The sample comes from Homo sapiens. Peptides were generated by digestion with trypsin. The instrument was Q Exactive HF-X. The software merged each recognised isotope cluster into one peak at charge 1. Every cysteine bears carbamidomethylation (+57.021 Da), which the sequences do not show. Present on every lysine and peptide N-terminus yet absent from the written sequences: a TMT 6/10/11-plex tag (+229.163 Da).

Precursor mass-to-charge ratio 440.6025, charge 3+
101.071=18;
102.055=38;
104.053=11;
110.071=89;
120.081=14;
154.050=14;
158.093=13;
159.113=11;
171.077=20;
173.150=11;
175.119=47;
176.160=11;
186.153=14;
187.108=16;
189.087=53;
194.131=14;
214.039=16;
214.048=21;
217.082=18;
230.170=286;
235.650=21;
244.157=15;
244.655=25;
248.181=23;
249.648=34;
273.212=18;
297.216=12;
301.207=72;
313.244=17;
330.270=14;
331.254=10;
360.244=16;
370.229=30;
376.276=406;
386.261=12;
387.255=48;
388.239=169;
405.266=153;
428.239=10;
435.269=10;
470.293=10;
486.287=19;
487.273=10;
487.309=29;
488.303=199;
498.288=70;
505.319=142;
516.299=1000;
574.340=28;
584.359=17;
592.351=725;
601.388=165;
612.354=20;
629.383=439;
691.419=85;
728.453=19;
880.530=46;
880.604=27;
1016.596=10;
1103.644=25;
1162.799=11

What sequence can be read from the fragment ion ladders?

The neutral mass calculated from the precursor m/z 440.6025 and charge 3+ is 1318.786 Da.

y series from the C-terminal end, starting value H2O + H+ (19.018):
y1 376.276: +357.258 = K(+229.16)
y2 505.319: +129.043 = E
y3 592.351: +87.032 = S
y4 691.419: +99.068 = V
Difference between MH+ and the last y ion: 628.37 = a gap that this step does not resolve

The b ladder begins at 1.007 (a proton) and is read from the N-terminus:
b1 301.207: +300.200 = A with the terminal +229.16
b2 388.239: +87.032 = S
b3 516.299: +128.060 = Q
b4 629.383: +113.084 = L/I
b5 728.453: +99.070 = V
What is left from the last b ion to MH+ less water: 573.33 = a gap that this step does not resolve

Peptide: ASQLVSEK | calculated mass: 1318.786 Da. Caveat: nothing in these steps tells L from I.

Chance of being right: 0.99
Assigned peaks:
101.071	immonium Q
102.055	immonium E
159.113	internal VS-CO
187.108	internal VS
189.087	internal SE-CO
217.082	internal SE
230.170	intact tag
244.157	y2-H2O^2
273.212	a1
301.207	b1
360.244	a2
370.229	b2-H2O
376.276	y1
388.239	b2
487.309	y2-H2O
488.303	a3
498.288	b3-H2O
505.319	y2
516.299	b3
574.340	y3-H2O
592.351	y3
601.388	a4
612.354	b4-NH3
629.383	b4
691.419	y4
728.453	b5